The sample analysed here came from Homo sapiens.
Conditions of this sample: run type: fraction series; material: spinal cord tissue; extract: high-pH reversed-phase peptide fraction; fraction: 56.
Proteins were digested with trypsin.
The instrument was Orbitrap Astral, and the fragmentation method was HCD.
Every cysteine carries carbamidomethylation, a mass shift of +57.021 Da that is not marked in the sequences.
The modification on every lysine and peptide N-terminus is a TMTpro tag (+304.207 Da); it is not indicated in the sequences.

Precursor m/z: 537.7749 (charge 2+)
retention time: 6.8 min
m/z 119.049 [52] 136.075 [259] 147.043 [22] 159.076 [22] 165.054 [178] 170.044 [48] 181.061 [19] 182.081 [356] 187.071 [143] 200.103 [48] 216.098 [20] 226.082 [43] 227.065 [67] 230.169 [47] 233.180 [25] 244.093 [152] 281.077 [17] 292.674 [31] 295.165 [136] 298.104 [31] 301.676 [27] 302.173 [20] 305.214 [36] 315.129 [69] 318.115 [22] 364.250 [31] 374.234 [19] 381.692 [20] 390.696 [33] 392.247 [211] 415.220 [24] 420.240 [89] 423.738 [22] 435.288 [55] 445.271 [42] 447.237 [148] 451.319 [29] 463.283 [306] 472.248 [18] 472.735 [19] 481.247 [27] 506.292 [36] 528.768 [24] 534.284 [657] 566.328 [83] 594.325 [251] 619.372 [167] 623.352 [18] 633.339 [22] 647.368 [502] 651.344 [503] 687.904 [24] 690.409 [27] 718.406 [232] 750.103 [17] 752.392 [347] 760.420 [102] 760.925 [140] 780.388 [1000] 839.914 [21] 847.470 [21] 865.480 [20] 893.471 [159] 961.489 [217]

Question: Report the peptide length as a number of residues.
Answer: 7 residues.

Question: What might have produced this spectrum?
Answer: SAMGELY
ID confidence: 99%
Alternatives: none close

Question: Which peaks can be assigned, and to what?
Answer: 780.39 b5; 651.34 b4; 182.08 y1; 752.39 a5; 463.28 b2; 136.08 Y immonium; 594.33 b3; 392.25 b1; 893.47 b6; 187.07 int GE; 295.17 y2; 566.33 a3; 435.29 a2; 445.27 b2-H2O; 305.21 whole tag; 364.25 a1; 528.77 precursor-H2O 2+; 159.08 int GE-CO; 633.34 b4-H2O; 865.48 a6; 623.35 a4

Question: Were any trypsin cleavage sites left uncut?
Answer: None present.

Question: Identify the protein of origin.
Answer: Neurofilament heavy polypeptide (NEFH, P12036), residues 140 to 146.

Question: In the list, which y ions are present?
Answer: y1 and y2.